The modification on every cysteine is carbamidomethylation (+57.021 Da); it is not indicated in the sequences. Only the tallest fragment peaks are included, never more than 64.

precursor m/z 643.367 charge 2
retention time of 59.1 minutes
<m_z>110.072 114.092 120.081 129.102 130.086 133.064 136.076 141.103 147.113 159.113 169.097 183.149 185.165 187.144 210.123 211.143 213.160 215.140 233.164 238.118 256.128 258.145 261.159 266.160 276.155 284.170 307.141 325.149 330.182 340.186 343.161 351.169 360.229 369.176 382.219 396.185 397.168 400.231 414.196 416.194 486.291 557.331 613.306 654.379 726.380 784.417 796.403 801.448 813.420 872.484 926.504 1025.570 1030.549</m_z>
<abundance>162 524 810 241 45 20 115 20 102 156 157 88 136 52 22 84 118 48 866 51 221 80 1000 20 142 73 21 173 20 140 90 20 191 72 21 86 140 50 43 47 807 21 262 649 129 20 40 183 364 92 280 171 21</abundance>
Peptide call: FLVLSLGTGNHK
Estimated confidence: high
Mods: none; Explained intensity: 54%; Cleavages seen: 7 of 11; Observed mass: 1284.719 Da; Stretches of unproven order: F1-L2, G7-N10
Labelled peaks:
147.113 y1 +K
284.170 y2 +H
613.306 y6
726.380 y7 +L
813.420 y8 +S
926.504 y9 +L
1025.570 y10 +V
261.159 b2 +FL
360.229 b3 +V
129.102 y1-H2O
130.086 y1-NH3
266.160 y2-H2O
796.403 y8-NH3
233.164 a2
185.165 int(LV-CO)
213.160 int(LV)
258.145 int(SLG)
110.072 imm H
120.081 imm F

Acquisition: Organism of origin: Arabidopsis thaliana. Recorded for this sample: strain: Col-0; material: roots; treatment: naphthyl acetic acid; dose: 5 µM; time: 3 days after treatment (17 days growth); medium: 0.3x Murashige and Skoog, 1% sucrose, liquid; extract: anti-GFP co-immunoprecipitation of crosslinked microsomes. Enzymatic digestion was performed using trypsin. Acquisition instrument: Q Exactive.